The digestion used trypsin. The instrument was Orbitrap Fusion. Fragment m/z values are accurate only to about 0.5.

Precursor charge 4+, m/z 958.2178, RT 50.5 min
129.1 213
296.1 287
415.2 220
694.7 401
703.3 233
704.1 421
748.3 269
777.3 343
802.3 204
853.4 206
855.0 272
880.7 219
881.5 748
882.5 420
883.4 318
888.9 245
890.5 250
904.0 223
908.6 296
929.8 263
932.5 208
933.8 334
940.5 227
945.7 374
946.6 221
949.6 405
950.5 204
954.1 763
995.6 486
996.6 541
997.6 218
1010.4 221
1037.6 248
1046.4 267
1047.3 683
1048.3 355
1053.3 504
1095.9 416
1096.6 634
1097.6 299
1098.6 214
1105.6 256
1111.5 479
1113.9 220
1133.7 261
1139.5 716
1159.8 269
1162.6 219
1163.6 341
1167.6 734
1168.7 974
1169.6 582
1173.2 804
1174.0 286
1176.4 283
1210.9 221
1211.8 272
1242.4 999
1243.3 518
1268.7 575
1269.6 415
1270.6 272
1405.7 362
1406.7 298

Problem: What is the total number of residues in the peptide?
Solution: A total of 34 residues.

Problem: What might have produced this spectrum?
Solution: VTLTMKEEDDGKFDETTTQGVVHTATNPFMLAFR
ID confidence: near certain, 99%

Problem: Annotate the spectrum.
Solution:
296.1 → b3-H2O
415.2 → b4
855.0 → b23+++
881.5 → y7
882.5 → y7 13C
890.5 → y24+++
932.5 → b8
945.7 → y17++
954.1 → parent-H2O++++
995.6 → y8
1037.6 → y19-H2O++
1046.4 → y19++
1095.9 → y29+++
1096.6 → y9
1097.6 → y9 13C
1111.5 → y20++
1113.9 → b20++
1139.5 → y30+++
1159.8 → y21-H2O++
1162.6 → b10
1163.6 → b21++
1167.6 → y10
1168.7 → y21++
1173.2 → y31+++
1210.9 → y32+++
1242.4 → y22++
1268.7 → y11
1269.6 → y11 13C
1405.7 → y12
1406.7 → y12 13C